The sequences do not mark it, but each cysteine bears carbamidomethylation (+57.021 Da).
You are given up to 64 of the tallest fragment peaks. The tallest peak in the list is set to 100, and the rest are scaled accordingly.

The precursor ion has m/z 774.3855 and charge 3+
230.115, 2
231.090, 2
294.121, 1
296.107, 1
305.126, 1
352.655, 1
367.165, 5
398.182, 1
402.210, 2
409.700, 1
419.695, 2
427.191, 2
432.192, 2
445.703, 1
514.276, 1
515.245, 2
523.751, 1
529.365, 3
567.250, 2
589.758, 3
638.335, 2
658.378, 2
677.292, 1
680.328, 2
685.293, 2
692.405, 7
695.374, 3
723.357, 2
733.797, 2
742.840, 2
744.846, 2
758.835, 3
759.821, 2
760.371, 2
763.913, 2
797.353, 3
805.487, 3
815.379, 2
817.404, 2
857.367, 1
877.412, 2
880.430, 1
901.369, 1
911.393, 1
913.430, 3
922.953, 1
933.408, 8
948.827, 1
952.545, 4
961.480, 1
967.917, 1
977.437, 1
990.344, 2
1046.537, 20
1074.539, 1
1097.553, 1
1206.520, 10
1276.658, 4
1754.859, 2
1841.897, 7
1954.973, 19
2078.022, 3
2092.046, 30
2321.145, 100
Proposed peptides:
1. TQHLSNDHICYFLYQILR (99%)
Molecular formula: C105H157N29O29S
Mass error: -3.3 ppm
Backbone bonds with an ion: 10 of 17
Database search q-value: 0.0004
Order not shown by the fragments: T1-Q2, N6-H8, Y14-R18
Ion assignments:
| m/z | ion |
|---|---|
| 2321.145 | precursor |
| 2092.046 | y16 |
| 1046.537 | y16^2 |
| 1954.973 | y15 |
| 1206.520 | b10 |
| 933.408 | b8 |
| 692.405 | y5 |
| 1841.897 | y14 |
| 367.165 | b3 |
| 952.545 | y7 |
| 805.487 | y6 |
| 758.835 | b12^2 |
| 1754.859 | y13 |
| 638.335 | y9^2 |
| 685.293 | b11^2 |
| 515.245 | b9-NH3^2 |
| 230.115 | b2 |
| 815.379 | b13^2 |
| 523.751 | b9^2 |

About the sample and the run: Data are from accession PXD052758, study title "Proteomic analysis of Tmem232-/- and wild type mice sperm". The biological material was derived from Mus musculus. Protein digestion was performed with trypsin. The peptides were measured on timsTOF Pro. Processing: isotope clusters collapsed and converted to charge 1; other peaks left as measured.